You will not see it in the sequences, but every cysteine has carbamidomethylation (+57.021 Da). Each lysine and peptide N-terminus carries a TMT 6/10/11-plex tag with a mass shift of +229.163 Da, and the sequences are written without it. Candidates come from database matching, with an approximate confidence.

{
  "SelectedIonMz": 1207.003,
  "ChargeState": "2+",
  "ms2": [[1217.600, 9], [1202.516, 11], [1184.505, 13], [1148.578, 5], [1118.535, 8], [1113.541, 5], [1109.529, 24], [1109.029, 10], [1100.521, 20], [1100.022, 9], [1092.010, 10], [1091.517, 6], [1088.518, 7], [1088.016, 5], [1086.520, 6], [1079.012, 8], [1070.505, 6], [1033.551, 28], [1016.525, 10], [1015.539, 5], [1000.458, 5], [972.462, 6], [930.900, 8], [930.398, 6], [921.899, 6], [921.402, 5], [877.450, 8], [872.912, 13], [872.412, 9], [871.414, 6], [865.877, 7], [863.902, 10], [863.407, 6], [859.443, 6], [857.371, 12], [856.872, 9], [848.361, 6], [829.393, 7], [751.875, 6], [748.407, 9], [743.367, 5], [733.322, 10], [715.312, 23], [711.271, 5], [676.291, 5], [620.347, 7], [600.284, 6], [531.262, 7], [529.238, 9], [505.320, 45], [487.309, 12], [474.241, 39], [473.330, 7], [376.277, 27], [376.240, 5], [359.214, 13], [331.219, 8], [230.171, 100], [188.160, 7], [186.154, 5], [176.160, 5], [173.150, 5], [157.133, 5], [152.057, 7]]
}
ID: EDGS(+79.97)DRES(+79.97)DREQDEK
Reliability: 99%
Alternative assignments: n/a
PTMs: phosphorylation on S4 and phosphorylation on S8
Elemental formula: C83[13C]8H149N25[15N]2O45P2
Calculated monoisotopic mass: 2411.9885 Da
Source protein: Translocation protein SEC63 homolog (Sec63, Q8VHE0)
Residues the ladder does not order: S4-S8
Ions assigned: tag ion = 230.171, a1 = 331.219, b1 = 359.214, y1 = 376.277, b2 = 474.241, y2-H2O = 487.309, y2 = 505.320, internal-DREQ = 529.238, b3 = 531.262, b4-H3PO4 = 600.284, y3 = 620.347, b5-H3PO4 = 715.312, y4 = 748.407, y10-H3PO4^2 = 751.875, y5-H2O = 859.443, b6-H3PO4 = 871.414, y5 = 877.450, y13-H3PO4^2 = 921.402, y13-H3PO4^2 M+1 = 921.899, b7-H3PO4 = 1000.458, y6-H2O = 1015.539, y6-NH3 = 1016.525, y6 = 1033.551, y7 = 1148.578, y8-H3PO4 = 1217.600

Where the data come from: The sample is from Mus musculus. Experimental condition: strain: C57BL/6J; material: pancreatic islets.